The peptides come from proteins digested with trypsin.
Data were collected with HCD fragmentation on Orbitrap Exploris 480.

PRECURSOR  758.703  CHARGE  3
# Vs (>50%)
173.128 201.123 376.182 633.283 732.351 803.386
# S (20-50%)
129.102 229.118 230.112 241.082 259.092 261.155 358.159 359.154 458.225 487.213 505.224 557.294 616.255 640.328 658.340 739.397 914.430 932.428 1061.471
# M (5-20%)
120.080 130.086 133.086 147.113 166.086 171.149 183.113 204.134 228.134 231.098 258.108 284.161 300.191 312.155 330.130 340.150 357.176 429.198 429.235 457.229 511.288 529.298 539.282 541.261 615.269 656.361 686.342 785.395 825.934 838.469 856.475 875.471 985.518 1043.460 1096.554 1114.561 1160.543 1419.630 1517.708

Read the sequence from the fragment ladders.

Precursor m/z 758.703 at 3+ works out to 2273.087 Da neutral mass.

y series, reading in from the C-terminus, initial value water plus a proton (19.018):
y1 147.113: +128.095 = K
y2 204.134: +57.021 = G
y3 261.155: +57.021 = G
y4 376.182: +115.027 = a gap consistent with D
y5 505.224: +129.042 = E
y6 633.283: +128.059 = Q
y7 732.351: +99.068 = V
y8 803.386: +71.035 = A
y9 932.428: +129.042 = E
y10 1061.471: +129.043 = E
y11 1160.543: +99.072 = V
Between the last y ion and the whole peptide (MH+): 1113.55 = a stretch that the mass alone does not identify

b-ion ladder, read starting at the N-terminus, from a single proton (1.007):
b2 201.123: +200.116 = a gap (could be L/I + S, or T + V, in either order)
b3 300.191: +99.068 = V
b5 529.298: +229.107 = a gap (could be Q + T, in either order)
b6 658.340: +129.042 = E
b8 856.475: +198.135 = a gap consistent with V + V
b9 985.518: +129.043 = E
b10 1114.561: +129.043 = E

These steps get as far as {200.116}V{229.107}E{198.135}EEVEEAVQE{115.027}GGK, leaving the gaps open.

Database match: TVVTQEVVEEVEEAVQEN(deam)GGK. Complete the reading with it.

TV accounts for the 200.116 gap (calc. 200.116).
TQ accounts for the 229.107 gap (calc. 229.106).
VV accounts for the 198.135 gap (calc. 198.137).
N(deam) accounts for the 115.027 gap (calc. 115.027).
The whole peptide comes to 2273.091 Da, against 2273.087 measured.

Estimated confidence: 0.99
Matched peaks: 147.113 y1 +K | 204.134 y2 +G | 261.155 y3 +G | 376.182 y4 +N(deam) | 505.224 y5 +E | 633.283 y6 +Q | 732.351 y7 +V | 803.386 y8 +A | 932.428 y9 +E | 1061.471 y10 +E | 1160.543 y11 +V | 201.123 b2 +TV | 300.191 b3 +V | 529.298 b5 +TQ | 658.340 b6 +E | 856.475 b8 +VV | 985.518 b9 +E | 1114.561 b10 +E | 129.102 y1-H2O | 130.086 y1-NH3 | 359.154 y4-NH3 | 487.213 y5-H2O | 615.269 y6-H2O | 616.255 y6-NH3 | 1043.460 y10-H2O | 183.113 b2-H2O | 511.288 b5-H2O | 640.328 b6-H2O | 739.397 b7-H2O | 838.469 b8-H2O | 1096.554 b10-H2O | 173.128 a2 | 228.134 VQ internal | 229.118 EV internal | 230.112 TQ internal | 231.098 EE-CO internal | 241.082 EE-H2O internal | 258.108 QE internal | 259.092 EE internal | 330.130 EEA internal | 340.150 VEE-H2O internal | 357.176 QEV internal | 358.159 VEE internal | 429.198 VEEA internal | 457.229 EVVE internal | 458.225 VTQE internal